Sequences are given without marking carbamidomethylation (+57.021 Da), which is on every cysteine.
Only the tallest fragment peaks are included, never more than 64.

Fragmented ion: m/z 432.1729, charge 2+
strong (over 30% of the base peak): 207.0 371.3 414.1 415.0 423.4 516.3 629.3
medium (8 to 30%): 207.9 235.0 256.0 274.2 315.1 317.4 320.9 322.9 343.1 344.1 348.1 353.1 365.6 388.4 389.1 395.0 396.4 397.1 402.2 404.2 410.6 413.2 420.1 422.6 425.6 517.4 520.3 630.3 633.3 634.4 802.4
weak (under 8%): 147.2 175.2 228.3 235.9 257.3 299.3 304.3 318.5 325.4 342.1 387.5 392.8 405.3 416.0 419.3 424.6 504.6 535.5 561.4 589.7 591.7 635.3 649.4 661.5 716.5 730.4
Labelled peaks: 175.2: y1+, 207.0: a2+, 235.0: b2+, 315.1: y3-H3PO4+ or y5++, 402.2: y4-H3PO4+, 413.2: y3+, 423.4: prec-H2O++, 629.3: y5+, 630.3: y5+ isotope
Assignment: FSEST[Phospho]GR
Confidence in the match: moderate
Not ruled out: FSES[Phospho]TGR - very low
Protein's organism: Mus musculus
Neutral mass: 862.331 Da

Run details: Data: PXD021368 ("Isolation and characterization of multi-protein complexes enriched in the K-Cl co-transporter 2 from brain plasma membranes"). Biological source: Mus musculus. Sample details: material: forebrain plasma membrane. Acquisition instrument: LTQ Orbitrap Velos. Fragment masses are of low resolution, good to about 0.5 m/z.